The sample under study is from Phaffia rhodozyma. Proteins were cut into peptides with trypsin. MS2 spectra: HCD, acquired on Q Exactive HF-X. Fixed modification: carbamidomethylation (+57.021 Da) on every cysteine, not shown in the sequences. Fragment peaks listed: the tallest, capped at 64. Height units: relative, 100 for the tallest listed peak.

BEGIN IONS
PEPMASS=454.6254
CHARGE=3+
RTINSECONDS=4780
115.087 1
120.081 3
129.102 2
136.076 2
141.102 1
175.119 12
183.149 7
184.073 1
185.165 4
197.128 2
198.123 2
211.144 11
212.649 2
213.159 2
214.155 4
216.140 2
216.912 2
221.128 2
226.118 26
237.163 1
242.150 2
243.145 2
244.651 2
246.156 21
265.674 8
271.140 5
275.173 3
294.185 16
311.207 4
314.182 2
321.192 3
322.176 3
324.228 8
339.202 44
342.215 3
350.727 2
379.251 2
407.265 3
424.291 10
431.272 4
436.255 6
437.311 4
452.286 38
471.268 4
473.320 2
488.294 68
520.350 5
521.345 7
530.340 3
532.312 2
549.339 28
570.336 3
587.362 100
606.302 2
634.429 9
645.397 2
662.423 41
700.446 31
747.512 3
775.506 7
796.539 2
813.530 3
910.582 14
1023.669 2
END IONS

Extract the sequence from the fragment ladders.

The precursor sits at m/z 454.6254 with charge 3+, so the neutral mass is 1360.854 Da.

y ladder from the C-terminus, baseline water + proton = 19.018:
y1 175.119: +156.101 = R
y2 246.156: +71.037 = A
y? 488.294: +242.138 = a gap that may be E + L/I, or K + N (this step gives no order)
y? 587.362: +99.068 = V
y? 700.446: +113.084 = L/I
y? 813.530: +113.084 = L/I
y? 910.582: +97.052 = P
y? 1023.669: +113.087 = L/I
From the final y ion to the whole peptide (MH+): 338.19 = residues not identified by this step

b ladder (N-terminus first), start = proton (1.007):
b2 211.144: +210.137 = a gap that may be L/I + P (this step gives no order)
b3 339.202: +128.058 = Q
b4 452.286: +113.084 = L/I
b5 549.339: +97.053 = P
b6 662.423: +113.084 = L/I
b7 775.506: +113.083 = L/I

So far the sequence reads [210.137]QLPLLV[242.138]AR, with masses in place of the unread parts. L stands for leucine or isoleucine, which have the same mass.

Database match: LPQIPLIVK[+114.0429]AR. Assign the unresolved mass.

Gap 210.137 -> LP (210.137)
Gap 242.138 -> K[+114.0429] (242.138)
The whole peptide comes to 1360.855 Da, against 1360.854 measured.

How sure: fairly confident
Matched peaks: 175.119 -> y1, 183.149 -> a2, 185.165 -> int IV-CO, 198.123 -> int PQ-CO, 211.144 -> b2, 213.159 -> int IV, 214.155 -> int QI-CO, 226.118 -> int PQ, 242.150 -> int QI, 244.651 -> y3++, 246.156 -> y2, 294.185 -> y4++, 311.207 -> a3, 314.182 -> int K[+114.0429]A, 321.192 -> b3-H2O, 322.176 -> b3-NH3, 324.228 -> int IPL, 339.202 -> b3, 342.215 -> y5-NH3++, 350.727 -> y5++, 407.265 -> y6++, 424.291 -> a4, 436.255 -> int PQIP, 437.311 -> int IPLI, 452.286 -> b4, 471.268 -> y3-NH3, 488.294 -> y3, 521.345 -> a5, 532.312 -> b5-NH3, 549.339 -> b5, 570.336 -> y4-NH3, 587.362 -> y4, 634.429 -> a6, 645.397 -> b6-NH3, 662.423 -> b6, 700.446 -> y5, 747.512 -> a7, 775.506 -> b7, 813.530 -> y6, 910.582 -> y7, 1023.669 -> y8